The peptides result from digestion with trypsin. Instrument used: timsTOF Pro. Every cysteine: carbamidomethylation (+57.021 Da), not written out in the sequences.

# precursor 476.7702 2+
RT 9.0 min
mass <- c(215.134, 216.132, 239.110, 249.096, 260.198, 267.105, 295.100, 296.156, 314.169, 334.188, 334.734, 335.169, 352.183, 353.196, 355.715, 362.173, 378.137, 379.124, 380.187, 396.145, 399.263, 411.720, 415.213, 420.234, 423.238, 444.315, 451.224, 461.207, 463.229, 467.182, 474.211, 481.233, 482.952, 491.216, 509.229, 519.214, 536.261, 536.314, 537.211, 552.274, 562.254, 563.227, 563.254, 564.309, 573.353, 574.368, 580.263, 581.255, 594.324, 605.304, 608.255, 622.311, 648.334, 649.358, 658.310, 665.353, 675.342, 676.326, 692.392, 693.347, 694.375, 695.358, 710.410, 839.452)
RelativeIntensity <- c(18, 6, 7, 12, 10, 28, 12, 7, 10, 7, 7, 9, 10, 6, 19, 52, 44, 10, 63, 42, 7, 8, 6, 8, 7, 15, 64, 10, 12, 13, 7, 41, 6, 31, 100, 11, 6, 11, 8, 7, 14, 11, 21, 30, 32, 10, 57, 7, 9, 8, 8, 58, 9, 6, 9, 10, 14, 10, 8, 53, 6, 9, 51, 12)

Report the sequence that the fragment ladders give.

The precursor's neutral mass is 951.526 Da, given m/z 476.7702 and charge 2+.

y ions read from the C-terminal end; the starting point is water plus a proton (19.018):
y2 260.198: +241.180 = a gap that could be K + L/I
y4 444.315: +184.117 = a gap that could be A + L/I
y5 573.353: +129.038 = E
y6 710.410: +137.057 = H
y7 839.452: +129.042 = E
Between the last y ion and the whole peptide (MH+): 113.08 = L/I

b series, read from the N-terminus, beginning at a proton (1.007):
b? 380.187: +379.180 = an open gap
b? 509.229: +129.042 = E
b? 622.311: +113.082 = L/I
b? 693.347: +71.036 = A
Final b -> MH+ less water: 241.18 = a gap that could be K + L/I

What the steps support is LEHELA<gap 241.180>; they leave the rest open. I and L are not distinguished.

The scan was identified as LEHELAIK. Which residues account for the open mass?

The gap of 241.180 is IK, calculated 241.179.
Total: 951.539 Da calculated, 951.526 Da from the precursor.

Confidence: almost certain, 99%
Ions assigned: 260.198 (y2), 444.315 (y4), 573.353 (y5), 710.410 (y6), 355.715 (y6++), 839.452 (y7), 420.234 (y7++), 380.187 (b3), 509.229 (b4), 622.311 (b5), 693.347 (b6), 692.392 (y6-H2O), 411.720 (y7-NH3++), 362.173 (b3-H2O), 491.216 (b4-H2O), 675.342 (b6-H2O), 215.134 (a2), 481.233 (a4), 665.353 (a6), 296.156 (internal-ELA-H2O), 314.169 (internal-ELA), 378.137 (internal-EHE-H2O), 396.145 (internal-EHE), 451.224 (internal-HELA)